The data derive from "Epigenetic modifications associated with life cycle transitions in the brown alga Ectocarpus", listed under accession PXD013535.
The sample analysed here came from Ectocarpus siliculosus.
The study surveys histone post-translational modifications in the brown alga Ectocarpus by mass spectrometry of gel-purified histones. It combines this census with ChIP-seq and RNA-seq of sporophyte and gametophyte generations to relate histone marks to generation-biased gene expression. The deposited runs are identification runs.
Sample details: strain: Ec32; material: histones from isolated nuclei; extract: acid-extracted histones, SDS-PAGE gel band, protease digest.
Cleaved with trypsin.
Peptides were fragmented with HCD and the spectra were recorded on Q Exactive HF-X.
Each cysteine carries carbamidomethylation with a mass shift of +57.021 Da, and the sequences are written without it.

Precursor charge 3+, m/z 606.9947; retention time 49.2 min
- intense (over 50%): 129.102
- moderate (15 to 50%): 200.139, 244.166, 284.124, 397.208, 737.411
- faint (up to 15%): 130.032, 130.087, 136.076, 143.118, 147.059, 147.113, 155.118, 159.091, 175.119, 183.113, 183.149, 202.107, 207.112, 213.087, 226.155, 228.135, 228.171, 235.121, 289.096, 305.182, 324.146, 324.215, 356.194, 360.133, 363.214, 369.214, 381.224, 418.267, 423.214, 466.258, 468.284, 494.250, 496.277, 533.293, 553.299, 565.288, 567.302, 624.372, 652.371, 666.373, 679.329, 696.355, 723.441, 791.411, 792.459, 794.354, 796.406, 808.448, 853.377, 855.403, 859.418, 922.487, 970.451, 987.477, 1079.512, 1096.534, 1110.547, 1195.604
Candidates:
1. VK(me)PDALVCNAAVWHPK (confidence 0.50)
2. VKPD(me)ALVCNAAVWHPK (confidence 0.35)
3. VK(me)PDAVLCNAAVWHPK (confidence 0.10)
Protein: protochlorophyllide reductase (POR, D8LBZ8)
Protein positions: 166-181
Organism: Ectocarpus siliculosus
Measured neutral mass: 1817.962 Da
Peak annotations for the leading candidate:
ion	m/z
y1	147.11
y2	244.17
y3	381.22
y4	567.30
y5	666.37
y6	737.41
y7	808.45
y8	922.49
y13+++	494.25
y1-H2O	129.10
y1-NH3	130.09
y2-H2O	226.16
y3-H2O	363.21
y7-NH3	791.41
PDA internal	284.12
NAAV internal	356.19
PDAL internal	397.21
VWH internal	423.21
PDALV internal	496.28
immonium W	159.09